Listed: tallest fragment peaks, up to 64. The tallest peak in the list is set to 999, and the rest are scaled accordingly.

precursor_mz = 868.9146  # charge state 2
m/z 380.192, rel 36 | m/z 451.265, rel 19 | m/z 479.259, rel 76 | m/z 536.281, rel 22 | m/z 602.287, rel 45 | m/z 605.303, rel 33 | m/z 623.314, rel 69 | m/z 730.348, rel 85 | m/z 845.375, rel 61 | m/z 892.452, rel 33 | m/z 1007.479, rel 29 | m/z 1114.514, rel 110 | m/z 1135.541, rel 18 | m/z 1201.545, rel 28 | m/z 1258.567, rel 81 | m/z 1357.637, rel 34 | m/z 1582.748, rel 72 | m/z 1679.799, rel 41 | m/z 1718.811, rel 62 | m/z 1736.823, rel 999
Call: C(+57.02)KILIC(+57.02)DNNDQTSR
P(correct): 0.60
Neutral mass: 1735.815 Da
Peak identities:
m/z 380.192, rel 36, label unknown | m/z 451.265, rel 19, label unknown | m/z 479.259, rel 76, label unknown | m/z 536.281, rel 22, label unknown | m/z 602.287, rel 45, label unknown | m/z 605.303, rel 33, label unknown | m/z 623.314, rel 69, label unknown | m/z 730.348, rel 85, label unknown | m/z 845.375, rel 61, label unknown | m/z 892.452, rel 33, label unknown | m/z 1007.479, rel 29, label unknown | m/z 1114.514, rel 110, label b9-NH3 | m/z 1135.541, rel 18, label unknown | m/z 1201.545, rel 28, label unknown | m/z 1258.567, rel 81, label unknown | m/z 1357.637, rel 34, label unknown | m/z 1582.748, rel 72, label unknown | m/z 1679.799, rel 41, label unknown | m/z 1718.811, rel 62, label unknown | m/z 1736.823, rel 999, label unknown

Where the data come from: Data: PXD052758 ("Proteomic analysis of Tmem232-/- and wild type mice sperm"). This one is from Mus musculus. Proteins were subjected to digestion with trypsin. Instrument: timsTOF Pro. The peak lists were processed by MaxQuant, which moves fragments of known charge to their 1+ m/z.